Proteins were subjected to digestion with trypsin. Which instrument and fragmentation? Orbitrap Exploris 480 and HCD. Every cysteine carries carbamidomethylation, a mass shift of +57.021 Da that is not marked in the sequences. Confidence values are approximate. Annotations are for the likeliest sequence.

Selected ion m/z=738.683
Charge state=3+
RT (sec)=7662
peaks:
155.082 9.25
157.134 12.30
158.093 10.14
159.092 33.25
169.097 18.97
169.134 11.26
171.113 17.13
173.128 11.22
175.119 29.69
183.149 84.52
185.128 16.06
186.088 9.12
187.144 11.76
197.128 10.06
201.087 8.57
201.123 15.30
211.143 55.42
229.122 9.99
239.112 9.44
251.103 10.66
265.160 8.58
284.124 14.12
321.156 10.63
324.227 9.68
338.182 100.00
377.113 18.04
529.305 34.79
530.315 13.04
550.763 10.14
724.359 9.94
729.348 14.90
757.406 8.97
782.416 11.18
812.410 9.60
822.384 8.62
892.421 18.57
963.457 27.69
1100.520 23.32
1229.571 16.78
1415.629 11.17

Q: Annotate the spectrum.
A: y1-NH3 (158.09) | imm W (159.09) | y1 (175.12) | a2 (183.15) | b2 (211.14) | y2-NH3 (321.16) | b3 (324.23) | y2 (338.18) | internal-TCD (377.11) | y8++ (550.76) | y5 (729.35) | y6 (892.42) | y7 (963.46) | y8 (1100.52) | y9 (1229.57) | y10 (1415.63)

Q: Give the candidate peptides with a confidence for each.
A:
#1 PLLTCDVWEHAYYIDYR [99%]

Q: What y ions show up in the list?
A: y1, y2, y5, y6, y7, y8, y9 and y10.

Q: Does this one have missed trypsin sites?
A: Zero missed sites.

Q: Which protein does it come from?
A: Superoxide dismutase (sodB, Q1LR01), residues 152 to 168.